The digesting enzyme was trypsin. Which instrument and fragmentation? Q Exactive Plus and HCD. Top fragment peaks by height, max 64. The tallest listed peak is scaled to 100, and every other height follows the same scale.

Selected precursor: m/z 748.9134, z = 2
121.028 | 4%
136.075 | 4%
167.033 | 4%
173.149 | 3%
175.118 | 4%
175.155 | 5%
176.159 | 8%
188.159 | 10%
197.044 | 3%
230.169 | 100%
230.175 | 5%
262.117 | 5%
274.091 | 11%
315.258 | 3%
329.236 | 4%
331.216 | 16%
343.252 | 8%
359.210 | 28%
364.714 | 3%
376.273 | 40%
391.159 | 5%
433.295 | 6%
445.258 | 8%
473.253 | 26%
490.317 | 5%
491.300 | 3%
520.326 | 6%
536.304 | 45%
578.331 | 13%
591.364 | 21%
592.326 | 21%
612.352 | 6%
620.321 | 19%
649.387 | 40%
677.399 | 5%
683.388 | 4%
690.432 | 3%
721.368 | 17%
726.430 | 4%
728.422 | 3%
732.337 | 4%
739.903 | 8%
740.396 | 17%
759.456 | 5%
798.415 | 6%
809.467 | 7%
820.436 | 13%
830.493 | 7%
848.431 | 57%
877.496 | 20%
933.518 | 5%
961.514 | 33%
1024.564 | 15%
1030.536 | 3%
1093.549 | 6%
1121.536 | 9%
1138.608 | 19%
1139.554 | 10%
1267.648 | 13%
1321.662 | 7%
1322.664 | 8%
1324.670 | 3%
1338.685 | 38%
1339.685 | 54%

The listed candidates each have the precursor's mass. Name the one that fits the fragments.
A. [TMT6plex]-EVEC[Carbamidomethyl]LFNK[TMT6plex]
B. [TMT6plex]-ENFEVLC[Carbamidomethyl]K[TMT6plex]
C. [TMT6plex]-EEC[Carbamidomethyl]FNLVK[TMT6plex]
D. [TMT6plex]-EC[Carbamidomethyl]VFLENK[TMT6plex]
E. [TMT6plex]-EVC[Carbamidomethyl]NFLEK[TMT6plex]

Select B ([TMT6plex]-ENFEVLC[Carbamidomethyl]K[TMT6plex]).

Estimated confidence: very high
Annotation: 230.169 is tag ion | 262.117 is int. NF | 331.216 is a1 | 359.210 is b1 | 376.273 is y1 | 391.159 is int. NFE | 445.258 is a2 | 473.253 is b2 | 536.304 is y2 | 592.326 is a3 | 620.321 is b3 | 649.387 is y3 | 732.337 is b4-NH3 | 739.903 is prec-H2O++ | 740.396 is prec-NH3++ | 820.436 is a5 | 848.431 is b5 | 877.496 is y5 | 933.518 is a6 | 961.514 is b6 | 1024.564 is y6 | 1093.549 is a7 | 1121.536 is b7 | 1138.608 is y7